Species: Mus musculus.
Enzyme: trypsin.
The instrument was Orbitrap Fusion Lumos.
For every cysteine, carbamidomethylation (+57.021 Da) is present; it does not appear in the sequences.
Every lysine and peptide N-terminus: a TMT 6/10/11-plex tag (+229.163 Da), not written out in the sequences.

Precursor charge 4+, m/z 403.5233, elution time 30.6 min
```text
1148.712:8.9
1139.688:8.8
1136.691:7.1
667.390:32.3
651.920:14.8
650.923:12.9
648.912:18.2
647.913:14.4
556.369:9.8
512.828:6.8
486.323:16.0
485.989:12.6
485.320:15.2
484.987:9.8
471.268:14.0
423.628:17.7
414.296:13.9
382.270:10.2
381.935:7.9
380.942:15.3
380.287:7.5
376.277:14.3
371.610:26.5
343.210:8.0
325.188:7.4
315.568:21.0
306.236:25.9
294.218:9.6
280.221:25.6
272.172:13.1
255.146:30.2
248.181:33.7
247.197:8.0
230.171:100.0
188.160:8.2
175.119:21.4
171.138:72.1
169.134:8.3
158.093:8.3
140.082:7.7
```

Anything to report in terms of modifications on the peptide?
No, nothing to report.

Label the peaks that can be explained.
y_1: 175.119
y_2: 272.172
y_3: 343.210
y_4: 471.268
y_6: 667.390
y_7^2+: 512.828
b_1^2+: 294.218
b_2^3+: 315.568
b_4^3+: 380.942
b_5^3+: 423.628
y_1-NH3: 158.093
y_2-NH3: 255.146
int. PVQ: 325.188
cleaved tag: 230.171

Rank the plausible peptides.
KKPVQAPR
Confidence: near certain

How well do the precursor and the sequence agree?
Referenced to the computed m/z of 403.5223, the error is +2.5 ppm.

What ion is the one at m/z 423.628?
m/z 423.628: b_5^3+, the first 5 residues (KKPVQ), charge 3+.

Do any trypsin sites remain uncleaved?
The enzyme failed to cut after K1, giving a count of 1.

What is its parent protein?
Solute carrier family 12 member 5 (Slc12a5, Q91V14), residues 112 to 119.